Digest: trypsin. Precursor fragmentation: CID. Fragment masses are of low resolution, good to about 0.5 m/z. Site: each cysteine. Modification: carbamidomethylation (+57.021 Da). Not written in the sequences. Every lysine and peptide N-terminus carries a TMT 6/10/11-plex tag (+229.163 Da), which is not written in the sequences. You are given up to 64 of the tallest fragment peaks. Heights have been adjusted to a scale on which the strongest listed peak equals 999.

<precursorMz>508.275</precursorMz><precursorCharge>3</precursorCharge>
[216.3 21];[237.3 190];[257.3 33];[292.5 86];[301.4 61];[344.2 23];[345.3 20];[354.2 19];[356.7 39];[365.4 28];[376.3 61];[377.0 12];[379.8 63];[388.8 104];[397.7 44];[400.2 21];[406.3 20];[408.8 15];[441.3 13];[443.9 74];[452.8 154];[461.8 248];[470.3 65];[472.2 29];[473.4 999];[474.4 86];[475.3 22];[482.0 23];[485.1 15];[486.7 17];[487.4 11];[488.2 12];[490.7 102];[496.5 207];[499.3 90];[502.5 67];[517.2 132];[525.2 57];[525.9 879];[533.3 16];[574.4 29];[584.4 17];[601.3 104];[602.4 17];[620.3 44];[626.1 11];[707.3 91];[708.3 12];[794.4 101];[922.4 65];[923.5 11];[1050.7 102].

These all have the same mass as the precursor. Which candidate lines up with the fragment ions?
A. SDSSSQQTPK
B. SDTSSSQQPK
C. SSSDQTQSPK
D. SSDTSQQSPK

B, namely SDTSSSQQPK.

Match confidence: 99%
Peak labels: {"376.3": "y1", "473.4": "y2", "237.3": "y2++", "601.3": "y3", "301.4": "y3++", "365.4": "y4++", "533.3": "b3", "620.3": "b4", "707.3": "b5", "794.4": "b6", "397.7": "b6++", "922.4": "b7", "461.8": "b7++", "1050.7": "b8", "525.9": "b8++", "574.4": "b9++", "388.8": "b6-H2O++", "502.5": "prec-H2O+++", "474.4": "y2 iso1", "602.4": "y3 iso1", "708.3": "b5 iso1", "923.5": "b7 iso1"}